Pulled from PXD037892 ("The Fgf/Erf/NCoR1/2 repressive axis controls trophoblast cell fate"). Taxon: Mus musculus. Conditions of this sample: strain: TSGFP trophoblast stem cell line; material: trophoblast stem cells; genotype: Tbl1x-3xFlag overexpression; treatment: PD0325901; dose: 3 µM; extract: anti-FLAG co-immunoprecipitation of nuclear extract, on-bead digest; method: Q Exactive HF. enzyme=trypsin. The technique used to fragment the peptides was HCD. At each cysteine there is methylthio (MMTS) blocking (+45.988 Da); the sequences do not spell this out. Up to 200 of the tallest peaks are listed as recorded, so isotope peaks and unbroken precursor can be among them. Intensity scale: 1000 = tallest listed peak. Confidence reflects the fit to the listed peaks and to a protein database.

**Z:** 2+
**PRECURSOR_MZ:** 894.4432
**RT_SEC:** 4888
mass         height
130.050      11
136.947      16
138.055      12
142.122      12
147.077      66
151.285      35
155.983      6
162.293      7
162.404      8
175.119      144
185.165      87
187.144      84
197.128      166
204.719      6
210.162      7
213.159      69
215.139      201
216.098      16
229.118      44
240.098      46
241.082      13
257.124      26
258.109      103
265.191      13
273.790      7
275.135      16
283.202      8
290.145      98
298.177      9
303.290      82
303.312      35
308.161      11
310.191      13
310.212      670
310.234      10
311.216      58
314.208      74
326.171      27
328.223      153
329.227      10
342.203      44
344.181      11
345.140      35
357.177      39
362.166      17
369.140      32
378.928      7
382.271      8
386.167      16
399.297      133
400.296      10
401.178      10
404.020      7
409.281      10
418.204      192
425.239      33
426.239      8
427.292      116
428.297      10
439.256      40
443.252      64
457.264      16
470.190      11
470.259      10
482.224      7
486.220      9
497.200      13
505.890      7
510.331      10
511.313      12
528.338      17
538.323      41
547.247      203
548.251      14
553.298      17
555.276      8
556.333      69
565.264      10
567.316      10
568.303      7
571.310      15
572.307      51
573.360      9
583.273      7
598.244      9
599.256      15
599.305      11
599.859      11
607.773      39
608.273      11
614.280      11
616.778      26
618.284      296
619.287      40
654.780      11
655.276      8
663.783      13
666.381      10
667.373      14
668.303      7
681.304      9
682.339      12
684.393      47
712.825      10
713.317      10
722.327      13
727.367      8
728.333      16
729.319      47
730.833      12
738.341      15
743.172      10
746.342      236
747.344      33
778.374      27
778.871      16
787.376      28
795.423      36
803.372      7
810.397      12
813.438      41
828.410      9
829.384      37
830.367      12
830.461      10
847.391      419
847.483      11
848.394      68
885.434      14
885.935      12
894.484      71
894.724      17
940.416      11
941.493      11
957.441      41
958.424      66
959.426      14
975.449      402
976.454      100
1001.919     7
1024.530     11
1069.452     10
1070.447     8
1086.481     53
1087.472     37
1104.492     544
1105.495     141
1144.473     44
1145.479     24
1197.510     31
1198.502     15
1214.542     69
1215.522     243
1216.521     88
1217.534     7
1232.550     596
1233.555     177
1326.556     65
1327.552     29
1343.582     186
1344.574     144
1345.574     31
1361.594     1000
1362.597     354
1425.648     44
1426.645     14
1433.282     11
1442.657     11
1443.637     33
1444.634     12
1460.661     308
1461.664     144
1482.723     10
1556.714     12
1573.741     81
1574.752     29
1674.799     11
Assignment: LTLVEQEQTQAEQDR - 0.99
PTMs: none
Elemental formula: C73H122N22O30
Calculated mass: 1786.8697 Da
Intensity explained: 86%
Protein: Kinesin-like protein KIF20B (Kif20b, Q80WE4)
Location: 1332-1346
Organism: Mus musculus
Measured neutral mass: 1786.872 Da
Labelled peaks: 1361.594 y11+, 310.212 b3-H2O+, 1232.550 y10+, 1104.492 y9+, 847.391 y7+, 975.449 y8+, 1362.597 y11+ 13C, 1460.661 y12+, 618.284 y5+, 1215.522 y10-NH3+, 746.342 y6+, 547.247 y4+, 215.139 b2+, 418.204 y3+, 1343.582 y11-H2O+, 1233.555 y10+ 13C, 197.128 b2-H2O+, 328.223 b3+, 175.119 y1+, 1344.574 y11-H2O+ 13C, 1461.664 y12+ 13C, 1105.495 y9+ 13C, 399.297 a4+, 427.292 b4+, 258.109 int(EQ), 976.454 y8+ 13C, 290.145 y2+, 1216.521 y10-NH3+ 13C, 185.165 int(LV-CO), 187.144 a2+, 1573.741 y13+, 314.208 int(TLV), 556.333 b5+, 213.159 int(LV), 1214.542 y10-H2O+, 848.394 y7+ 13C, 958.424 y8-NH3+, 443.252 int(TLVE), 311.216 b3-H2O+ 13C, 1086.481 y9-H2O+, 684.393 b6+, 729.319 y6-NH3+, 240.098 int(EQ-H2O), 342.203 int(LVE), 229.118 int(VE), 538.323 b5-H2O+, 813.438 b7+, 957.441 y8-H2O+, 619.287 y5+ 13C, 607.773 y10-H2O++, 357.177 int(VEQ), 829.384 y7-H2O+, 795.423 b7-H2O+, 747.344 y6+ 13C, 1443.637 y12-NH3+, 1345.574 y11-H2O+ 13C2, 1574.752 y13+ 13C, 787.376 y13++, 778.374 y13-H2O++, 616.778 y10++, 528.338 a5+, 386.167 int(QEQ), 778.871 y13-H2O++ 13C, 728.333 y6-H2O+, 548.251 y4+ 13C, 959.426 y8-NH3+ 13C, 885.434 prec-H2O++, 667.373 b6-NH3+, 722.327 y12-NH3++, 885.935 prec-H2O++ 13C, 730.833 y12++, 1556.714 y13-NH3+, 1444.634 y12-NH3+ 13C, 830.367 y7-NH3+, 1442.657 y12-H2O+, 608.273 y10-H2O++ 13C, 1674.799 y14+, 941.493 b8+, 1024.530 b9-H2O+, 329.227 b3+ 13C, 666.381 b6-H2O+, 400.296 a4+ 13C, 428.297 b4+ 13C, 401.178 y3-NH3+, 470.259 int(LVEQ), 409.281 b4-H2O+, 681.304 y11++, 486.220 int(VEQE), 1217.534 y10-NH3+ 13C2